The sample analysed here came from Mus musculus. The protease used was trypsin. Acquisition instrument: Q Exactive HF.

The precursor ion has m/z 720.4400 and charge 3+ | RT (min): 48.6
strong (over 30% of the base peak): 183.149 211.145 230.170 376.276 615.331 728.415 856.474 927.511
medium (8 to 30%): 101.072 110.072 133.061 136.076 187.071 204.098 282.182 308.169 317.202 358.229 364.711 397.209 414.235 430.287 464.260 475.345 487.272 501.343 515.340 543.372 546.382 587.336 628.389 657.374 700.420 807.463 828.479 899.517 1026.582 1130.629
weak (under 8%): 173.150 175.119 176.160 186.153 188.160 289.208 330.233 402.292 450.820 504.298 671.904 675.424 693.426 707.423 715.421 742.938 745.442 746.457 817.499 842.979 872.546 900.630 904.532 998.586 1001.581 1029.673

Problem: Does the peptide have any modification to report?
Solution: Yes, the following: a TMT 6/10/11-plex tag on the N-terminus, a TMT 6/10/11-plex tag on K4 and a TMT 6/10/11-plex tag on K14.

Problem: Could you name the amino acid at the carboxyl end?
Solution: K, that is, lysine.

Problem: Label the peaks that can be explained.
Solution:
whole tag	230.17
a1	289.21
b1	317.20
y1	376.28
a2	402.29
b2	430.29
b4(2+)	450.82
y2	475.35
b5(2+)	515.34
b3	543.37
y3	546.38
b7(2+)	628.39
b8(2+)	671.90
y4	675.42
b9(2+)	707.42
b10(2+)	742.94
y5	746.46
b11(2+)	807.46
y6	817.50
b12(2+)	842.98
b4	900.63
y7	904.53
b5	1029.67
y9	1130.63

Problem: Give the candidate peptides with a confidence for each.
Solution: [+229.1629]-SIIK[+229.1629]EPESAAEAVK[+229.1629] - 99%